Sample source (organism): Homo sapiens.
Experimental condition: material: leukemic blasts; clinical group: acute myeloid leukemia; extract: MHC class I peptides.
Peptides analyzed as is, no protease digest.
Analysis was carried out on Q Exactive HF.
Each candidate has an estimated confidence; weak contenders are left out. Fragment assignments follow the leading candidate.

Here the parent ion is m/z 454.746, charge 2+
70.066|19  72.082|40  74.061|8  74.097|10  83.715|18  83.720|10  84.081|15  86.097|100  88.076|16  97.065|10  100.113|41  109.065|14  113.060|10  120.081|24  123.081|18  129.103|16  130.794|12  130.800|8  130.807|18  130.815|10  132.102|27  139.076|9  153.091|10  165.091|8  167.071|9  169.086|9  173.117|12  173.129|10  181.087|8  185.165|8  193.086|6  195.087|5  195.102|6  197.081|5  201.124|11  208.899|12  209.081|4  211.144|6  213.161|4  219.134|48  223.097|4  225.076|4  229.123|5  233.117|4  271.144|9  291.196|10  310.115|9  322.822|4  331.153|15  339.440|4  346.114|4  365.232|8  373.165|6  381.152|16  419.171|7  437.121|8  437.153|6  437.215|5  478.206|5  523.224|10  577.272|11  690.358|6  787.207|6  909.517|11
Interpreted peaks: {"y1 +L": 132.102, "y2 +S": 219.134, "b2 +GH": 195.087, "b3 +D": 310.115, "b4 +A": 381.152, "b5 +P": 478.206, "b6 +V": 577.272, "b7 +L": 690.358, "y2-H2O": 201.124, "immonium P": 70.066, "immonium V": 72.082, "immonium L/I": 86.097}
Match: GHDAPVLSL
Confidence: 99%
Modifications: none | Chemical formula: C40H65N11O13 | Intensity explained: 37% | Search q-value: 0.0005 | Precursor neutral mass: 907.477 Da